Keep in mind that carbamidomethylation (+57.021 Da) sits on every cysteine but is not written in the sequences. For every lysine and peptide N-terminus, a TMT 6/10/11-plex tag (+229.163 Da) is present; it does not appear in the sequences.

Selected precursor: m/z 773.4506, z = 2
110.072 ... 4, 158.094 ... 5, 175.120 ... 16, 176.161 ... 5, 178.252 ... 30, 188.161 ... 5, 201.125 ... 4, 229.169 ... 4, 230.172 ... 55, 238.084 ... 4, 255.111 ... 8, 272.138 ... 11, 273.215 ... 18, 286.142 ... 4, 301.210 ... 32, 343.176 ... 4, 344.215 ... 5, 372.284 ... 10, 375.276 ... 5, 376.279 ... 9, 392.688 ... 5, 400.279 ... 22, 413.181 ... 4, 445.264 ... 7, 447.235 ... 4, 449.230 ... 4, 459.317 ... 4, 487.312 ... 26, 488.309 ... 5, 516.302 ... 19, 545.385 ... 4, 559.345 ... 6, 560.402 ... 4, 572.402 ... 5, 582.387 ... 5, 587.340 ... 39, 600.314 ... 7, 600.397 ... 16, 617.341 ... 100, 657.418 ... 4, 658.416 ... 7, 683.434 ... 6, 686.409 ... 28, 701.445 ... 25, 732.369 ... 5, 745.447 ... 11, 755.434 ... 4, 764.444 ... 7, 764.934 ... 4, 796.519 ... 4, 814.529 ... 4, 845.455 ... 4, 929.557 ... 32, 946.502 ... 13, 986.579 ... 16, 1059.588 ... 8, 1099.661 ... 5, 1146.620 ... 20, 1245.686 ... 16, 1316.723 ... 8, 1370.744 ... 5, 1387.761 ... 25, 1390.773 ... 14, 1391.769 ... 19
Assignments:
175.120 → y1 +R
447.235 → y4 +SAN
617.341 → y6 +GL
732.369 → y7 +D
845.455 → y8 +I
946.502 → y9 +T
1059.588 → y10 +L
1146.620 → y11 +S
1245.686 → y12 +V
301.210 → b1 +A
400.279 → b2 +V
487.312 → b3 +S
600.397 → b4 +L
701.445 → b5 +T
814.529 → b6 +I
929.557 → b7 +D
986.579 → b8 +G
1099.661 → b9 +L
158.094 → y1-17
272.138 → y2-17
343.176 → y3-17
600.314 → y6-17
582.387 → b4-18
683.434 → b5-18
796.519 → b6-18
273.215 → a1
372.284 → a2
459.317 → a3
572.402 → a4
764.444 → precursor-18^2
764.934 → precursor-17^2
201.125 → SL internal
286.142 → IDG internal
230.172 → tag ion
Ranked matches:
- AVSLTIDGLSANR (confidence 99%)
Modifications: only the fixed ones | Elemental formula: C63[13C]4H117N18[15N]O22 | Calculated mass: 1544.8725 Da | Error: +9.1 ppm | Share of listed intensity explained: 63% | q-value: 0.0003 | Taxon: Desulfitobacterium hafniense | Observed mass: 1544.887 Da | Order not shown by the fragments: S10-N12

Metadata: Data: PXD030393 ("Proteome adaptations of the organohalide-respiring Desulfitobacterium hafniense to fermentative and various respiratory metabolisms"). Organism of origin: Desulfitobacterium hafniense DCB-2. The sample: strain: DCB-2; material: cells; extract: OFF-Gel peptide fraction; fraction: 05. The protease here was trypsin. Peptides were fragmented with HCD and the spectra were recorded on Orbitrap Fusion Lumos.